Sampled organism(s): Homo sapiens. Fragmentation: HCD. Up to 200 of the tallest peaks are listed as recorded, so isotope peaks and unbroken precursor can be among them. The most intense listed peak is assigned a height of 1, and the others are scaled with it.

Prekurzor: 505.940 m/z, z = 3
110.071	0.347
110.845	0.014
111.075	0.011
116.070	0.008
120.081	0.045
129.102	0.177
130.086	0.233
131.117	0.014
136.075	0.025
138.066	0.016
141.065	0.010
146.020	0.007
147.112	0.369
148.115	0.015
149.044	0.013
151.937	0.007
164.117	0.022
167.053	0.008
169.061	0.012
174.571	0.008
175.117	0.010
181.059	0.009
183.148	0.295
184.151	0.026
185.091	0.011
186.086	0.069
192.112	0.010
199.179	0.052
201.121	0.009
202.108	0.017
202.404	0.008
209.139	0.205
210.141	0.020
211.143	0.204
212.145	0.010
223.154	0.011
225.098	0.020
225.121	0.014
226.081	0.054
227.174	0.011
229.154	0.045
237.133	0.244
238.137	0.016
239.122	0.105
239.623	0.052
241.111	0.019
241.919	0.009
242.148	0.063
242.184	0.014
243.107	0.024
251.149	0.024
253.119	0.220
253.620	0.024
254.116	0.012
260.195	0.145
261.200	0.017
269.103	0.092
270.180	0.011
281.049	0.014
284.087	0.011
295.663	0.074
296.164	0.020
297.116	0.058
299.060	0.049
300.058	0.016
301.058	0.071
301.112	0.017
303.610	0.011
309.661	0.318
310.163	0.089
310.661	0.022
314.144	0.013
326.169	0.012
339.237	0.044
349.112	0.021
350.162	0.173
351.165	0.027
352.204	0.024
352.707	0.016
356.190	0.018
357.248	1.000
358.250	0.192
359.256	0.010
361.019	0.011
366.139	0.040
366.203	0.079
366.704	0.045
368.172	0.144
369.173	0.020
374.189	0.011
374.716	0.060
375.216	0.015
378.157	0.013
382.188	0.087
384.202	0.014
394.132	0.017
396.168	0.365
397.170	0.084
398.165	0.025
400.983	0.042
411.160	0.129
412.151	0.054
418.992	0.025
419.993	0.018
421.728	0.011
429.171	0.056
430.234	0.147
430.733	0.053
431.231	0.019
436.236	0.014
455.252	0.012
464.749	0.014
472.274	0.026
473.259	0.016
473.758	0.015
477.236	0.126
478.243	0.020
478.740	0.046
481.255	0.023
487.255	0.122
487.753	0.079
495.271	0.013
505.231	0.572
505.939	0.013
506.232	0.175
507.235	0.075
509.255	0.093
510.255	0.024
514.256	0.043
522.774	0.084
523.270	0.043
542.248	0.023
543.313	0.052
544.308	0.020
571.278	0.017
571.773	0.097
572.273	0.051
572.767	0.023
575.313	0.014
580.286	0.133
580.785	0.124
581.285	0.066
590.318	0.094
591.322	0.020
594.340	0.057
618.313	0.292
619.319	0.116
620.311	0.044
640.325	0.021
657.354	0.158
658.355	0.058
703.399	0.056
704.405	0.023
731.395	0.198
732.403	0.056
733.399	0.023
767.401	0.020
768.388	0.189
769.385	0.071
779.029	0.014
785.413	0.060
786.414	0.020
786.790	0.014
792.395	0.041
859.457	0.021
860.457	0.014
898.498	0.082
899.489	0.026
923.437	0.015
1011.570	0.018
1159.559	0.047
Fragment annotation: 147.11 y1, 260.20 y2, 357.25 y3, 472.27 y4, 543.31 y5, 657.35 y6, 785.41 y7, 898.50 y8, 1011.57 y9, 237.13 b2, 368.17 b3, 253.12 b4 2+, 618.31 b5, 309.66 b5 2+, 731.40 b6, 366.20 b6 2+, 859.46 b7, 430.23 b7 2+, 487.26 b8 2+, 522.77 b9 2+, 1159.56 b10, 580.29 b10 2+, 129.10 y1-H2O, 130.09 y1-NH3, 242.18 y2-H2O, 339.24 y3-H2O, 455.25 y4-NH3, 640.33 y6-NH3, 767.40 y7-H2O, 768.39 y7-NH3, 384.20 y7-H2O 2+, 350.16 b3-H2O, 478.74 b8-NH3 2+, 514.26 b9-NH3 2+, 571.28 b10-H2O 2+, 571.77 b10-NH3 2+, 209.14 a2, 590.32 a5, 703.40 a6, 505.94 prec 3+, 183.15 PL-CO internal, 186.09 NA internal, 199.18 LL-CO internal, 211.14 PL internal, 223.15 HL-CO internal, 227.17 LL internal, 242.15 LQ internal, 243.11 QN internal, 251.15 HL internal, 301.11 NAD internal, 314.14 QNA internal, 326.17 DPL internal, 356.19 LQN internal, 382.19 MHL internal, 398.17 NADP internal, 429.17 QNAD internal, 481.26 VMHL internal, 495.27 MHLL internal, 110.07 imm H, 111.08 imm H isotope, 148.12 y1 isotope, 184.15 PL-CO internal isotope, 210.14 a2 isotope, 212.15 PL internal isotope, 238.14 b2 isotope, 253.62 b4 2+ isotope, 261.20 y2 isotope, 310.16 b5 2+ isotope, 310.66 b5 2+ 2nd isotope, 351.17 b3-H2O isotope, 358.25 y3 isotope, 359.26 y3 2nd isotope, 366.70 b6 2+ isotope, 369.17 b3 isotope, 430.73 b7 2+ isotope, 431.23 b7 2+ 2nd isotope, 487.75 b8 2+ isotope, 572.27 b10-NH3 2+ isotope, 580.79 b10 2+ isotope, 581.29 b10 2+ 2nd isotope, 591.32 a5 isotope, 619.32 b5 isotope, 658.36 y6 isotope, 704.41 a6 isotope, 732.40 b6 isotope, 733.40 b6 2nd isotope, 769.39 y7-NH3 isotope, 786.41 y7 isotope, 860.46 b7 isotope
Possible sequences: {"HVMHLLQNADPLK": "99%"}
PTMs: none
Calculated monoisotopic mass: 1514.8028 Da
Protein match: HLA class II histocompatibility antigen gamma chain (CD74, P04233)
Position in protein: 141-153
Protein's organism: Homo sapiens
Order not fixed by the main ion series: H1-V2